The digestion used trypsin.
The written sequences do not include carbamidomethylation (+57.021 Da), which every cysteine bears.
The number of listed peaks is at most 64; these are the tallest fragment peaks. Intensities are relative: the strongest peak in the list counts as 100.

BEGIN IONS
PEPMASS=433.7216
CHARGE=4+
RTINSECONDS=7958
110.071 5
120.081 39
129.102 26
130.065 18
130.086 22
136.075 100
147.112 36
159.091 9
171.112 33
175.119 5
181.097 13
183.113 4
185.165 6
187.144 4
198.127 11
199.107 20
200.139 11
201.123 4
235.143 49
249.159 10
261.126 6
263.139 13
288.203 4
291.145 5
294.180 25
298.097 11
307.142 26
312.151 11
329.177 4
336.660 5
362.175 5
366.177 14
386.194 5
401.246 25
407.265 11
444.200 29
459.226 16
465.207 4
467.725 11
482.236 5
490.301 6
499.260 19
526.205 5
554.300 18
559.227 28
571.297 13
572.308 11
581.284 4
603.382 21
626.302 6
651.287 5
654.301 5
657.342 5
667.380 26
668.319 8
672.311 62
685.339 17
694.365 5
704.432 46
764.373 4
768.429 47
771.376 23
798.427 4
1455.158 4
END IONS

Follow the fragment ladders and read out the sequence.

The uncharged mass of the precursor at m/z 433.7216 (4+) is 1730.857 Da.

The y ladder begins at 19.018 (water plus a proton) and is read from the C-terminus:
y1 147.112: +128.094 = K
y2 307.142: +160.030 = C(+57.02)
y3 444.200: +137.058 = H
y4 559.227: +115.027 = D
y5 672.311: +113.084 = L/I
y6 771.376: +99.065 = V
From the last y ion up to MH+: 960.49 = an unassigned stretch

b ladder, read from the N-terminal end, beginning with a proton (1.007):
b? 499.260: +498.253 = an unassigned stretch
b? 685.339: +186.079 = W
b? 798.427: +113.088 = L/I

From b 798.427, y 771.376 and the neutral mass: 163.07 = Y

Partial sequence: <gap 498.253>WLYVLDHCK. L stands for leucine or isoleucine, which have the same mass.

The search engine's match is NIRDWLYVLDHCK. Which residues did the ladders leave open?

The gap of 498.253 is NIRD, calculated 498.255.
Total: 1730.856 Da calculated, 1730.857 Da from the precursor.

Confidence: high
Ions assigned: {"110.071": "immonium H", "129.102": "y_1-18", "130.086": "y_1-17", "136.075": "immonium Y", "147.112": "y_1", "159.091": "immonium W", "200.139": "a_2", "235.143": "internal-YV-28", "263.139": "internal-YV", "298.097": "internal-HC", "307.142": "y_2", "312.151": "y_7^3+", "336.660": "y_5^2+", "366.177": "internal-LDH", "386.194": "y_6^2+", "444.200": "y_3", "467.725": "y_7^2+", "482.236": "b_4-17", "499.260": "b_4", "526.205": "internal-LDHC", "559.227": "y_4", "571.297": "internal-IRDW", "654.301": "y_5-18", "657.342": "a_5", "668.319": "b_5-17", "672.311": "y_5", "685.339": "b_5", "771.376": "y_6", "798.427": "b_6"}